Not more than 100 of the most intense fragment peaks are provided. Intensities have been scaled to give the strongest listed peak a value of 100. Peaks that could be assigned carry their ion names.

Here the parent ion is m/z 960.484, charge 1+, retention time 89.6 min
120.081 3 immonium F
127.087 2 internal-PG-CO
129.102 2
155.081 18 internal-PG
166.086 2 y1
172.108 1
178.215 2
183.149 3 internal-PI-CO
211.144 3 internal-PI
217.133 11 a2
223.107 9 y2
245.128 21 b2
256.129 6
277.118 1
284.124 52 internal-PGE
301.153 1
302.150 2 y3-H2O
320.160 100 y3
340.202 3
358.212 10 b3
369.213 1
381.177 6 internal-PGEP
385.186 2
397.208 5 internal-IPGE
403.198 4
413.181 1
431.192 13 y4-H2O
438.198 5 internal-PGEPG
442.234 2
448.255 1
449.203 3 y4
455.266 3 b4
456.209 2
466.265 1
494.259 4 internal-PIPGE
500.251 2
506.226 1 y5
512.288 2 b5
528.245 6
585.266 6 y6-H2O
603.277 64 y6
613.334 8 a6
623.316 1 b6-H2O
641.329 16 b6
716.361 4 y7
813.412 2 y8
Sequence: FPIPGEPGF 99%
Chemical formula: C48H65N9O12
Theoretical neutral mass: 959.4753 Da
Bond coverage: 8 of 8
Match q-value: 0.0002
Measured neutral mass: 959.477 Da
Stretches of unproven order: none

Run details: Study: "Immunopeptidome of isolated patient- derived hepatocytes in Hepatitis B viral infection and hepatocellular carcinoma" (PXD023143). The sample was sourced from Homo sapiens. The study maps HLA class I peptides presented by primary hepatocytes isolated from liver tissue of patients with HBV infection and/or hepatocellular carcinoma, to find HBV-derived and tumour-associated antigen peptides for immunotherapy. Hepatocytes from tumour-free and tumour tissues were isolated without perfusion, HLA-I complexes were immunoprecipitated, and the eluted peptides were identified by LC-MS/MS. Prep note: protease digestion skipped. Which instrument and fragmentation? Orbitrap Fusion Lumos and HCD.